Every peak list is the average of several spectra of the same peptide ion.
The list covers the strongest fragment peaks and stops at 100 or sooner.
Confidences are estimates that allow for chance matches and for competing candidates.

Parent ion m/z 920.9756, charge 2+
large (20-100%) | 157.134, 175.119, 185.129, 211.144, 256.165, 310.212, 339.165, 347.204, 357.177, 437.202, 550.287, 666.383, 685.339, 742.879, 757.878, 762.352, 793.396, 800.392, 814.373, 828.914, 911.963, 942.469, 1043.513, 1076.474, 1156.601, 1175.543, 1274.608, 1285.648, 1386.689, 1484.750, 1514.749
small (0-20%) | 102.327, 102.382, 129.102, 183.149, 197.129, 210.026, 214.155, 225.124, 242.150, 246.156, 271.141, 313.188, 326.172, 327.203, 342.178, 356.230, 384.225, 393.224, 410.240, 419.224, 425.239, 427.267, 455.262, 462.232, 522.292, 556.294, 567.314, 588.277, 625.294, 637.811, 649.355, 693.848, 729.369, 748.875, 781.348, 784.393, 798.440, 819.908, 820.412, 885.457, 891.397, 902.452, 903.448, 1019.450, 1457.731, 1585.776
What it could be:
1. ALAAGATEITKEEYFAR	0.99
Bonds covered: 13 of 16
Matched peaks:
911.963,precursor-H2O++
1043.513,y8
828.914,y15++
256.165,b3
793.396,y14++
1386.689,y11
185.129,b2
1514.749,y13
1285.648,b13
757.878,y13++
175.119,y1
814.373,y6
942.469,y7
157.134,a2
393.224,y3
693.848,y11++
384.225,b5
729.369,y12++
885.457,y16++
1585.776,y14
1457.731,y12
455.262,b6
271.141,internal AAGA
427.267,a6
246.156,y2
820.412,y15-NH3++
356.230,a5
748.875,y13-H2O++
327.203,b4
819.908,y15-H2O++
313.188,internal LAAG
784.393,y14-H2O++
798.440,b9

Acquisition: The sample was prepared from Escherichia coli. Fragmentation was carried out by HCD.